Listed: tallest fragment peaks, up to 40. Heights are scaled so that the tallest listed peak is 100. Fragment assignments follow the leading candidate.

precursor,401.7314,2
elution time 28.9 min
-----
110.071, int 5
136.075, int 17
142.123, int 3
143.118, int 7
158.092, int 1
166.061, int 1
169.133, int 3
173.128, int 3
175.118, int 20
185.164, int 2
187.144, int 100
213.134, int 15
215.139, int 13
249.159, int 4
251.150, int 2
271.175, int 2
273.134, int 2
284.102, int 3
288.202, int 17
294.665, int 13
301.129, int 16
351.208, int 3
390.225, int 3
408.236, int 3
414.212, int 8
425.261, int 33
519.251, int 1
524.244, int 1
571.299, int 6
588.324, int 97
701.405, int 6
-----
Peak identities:
immonium H 110.07
immonium Y 136.08
y1-17 158.09
y1 175.12
a2 187.14
b2 215.14
internal HL 251.15
y2-17 271.18
internal YH-28 273.13
y2 288.20
y4(2+) 294.67
internal YH 301.13
y5(2+) 351.21
y3-17 408.24
internal LYH 414.21
y3 425.26
y4-17 571.30
y4 588.32
y5 701.41
First choice: TLYHLR
Assignment confidence: 0.99
Modifications: none
Molecular formula: C37H59N11O9
Theoretical neutral mass: 801.4497 Da
Precursor mass error: -1.8 ppm
Backbone bonds with an ion: 5 of 5
Protein match: NADH dehydrogenase [ubiquinone] 1 alpha subcomplex subunit 10, mitochondrial (NDUFA10, O95299)
Organism: Homo sapiens

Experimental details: Biological source: Homo sapiens. Proteins were subjected to digestion with trypsin. How were the ions fragmented? By HCD.